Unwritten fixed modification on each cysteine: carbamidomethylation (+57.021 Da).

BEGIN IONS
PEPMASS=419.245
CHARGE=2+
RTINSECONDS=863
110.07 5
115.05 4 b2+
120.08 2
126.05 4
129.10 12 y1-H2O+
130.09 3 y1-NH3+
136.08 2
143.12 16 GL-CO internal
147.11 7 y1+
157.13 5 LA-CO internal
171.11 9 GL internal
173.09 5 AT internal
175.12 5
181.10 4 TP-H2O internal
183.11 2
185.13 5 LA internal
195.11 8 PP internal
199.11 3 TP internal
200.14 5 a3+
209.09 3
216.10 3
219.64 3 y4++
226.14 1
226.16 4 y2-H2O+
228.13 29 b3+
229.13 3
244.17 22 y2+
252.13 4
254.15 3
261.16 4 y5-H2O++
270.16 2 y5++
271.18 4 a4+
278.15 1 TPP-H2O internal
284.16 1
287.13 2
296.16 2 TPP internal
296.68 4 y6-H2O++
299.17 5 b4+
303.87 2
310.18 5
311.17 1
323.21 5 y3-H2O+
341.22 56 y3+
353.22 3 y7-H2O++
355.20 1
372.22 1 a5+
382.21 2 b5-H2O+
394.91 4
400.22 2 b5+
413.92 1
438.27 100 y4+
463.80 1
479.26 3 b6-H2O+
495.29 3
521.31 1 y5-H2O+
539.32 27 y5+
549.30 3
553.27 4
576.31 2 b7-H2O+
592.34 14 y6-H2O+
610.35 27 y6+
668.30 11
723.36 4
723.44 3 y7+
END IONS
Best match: GGLATPPPK
Posterior probability: 0.99
Alternative assignments: -
Modified residues: none
Theoretical neutral mass: 836.4756 Da
Explained intensity: 84%
Cleavages seen: 7 of 8
Protein: Nascent polypeptide-associated complex subunit alpha, muscle-specific form (NACA, E9PAV3)
Taxon: Homo sapiens
Measured neutral mass: 836.475 Da

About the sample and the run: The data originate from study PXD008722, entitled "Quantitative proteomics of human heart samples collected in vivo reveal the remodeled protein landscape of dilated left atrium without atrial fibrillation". The sample was sourced from Homo sapiens. Recorded for this sample: material: right atrium biopsy; clinical group: mitral valve regurgitation; fraction: 4. The proteins were cleaved with trypsin. Spectra were acquired by HCD fragmentation; the instrument was Q Exactive.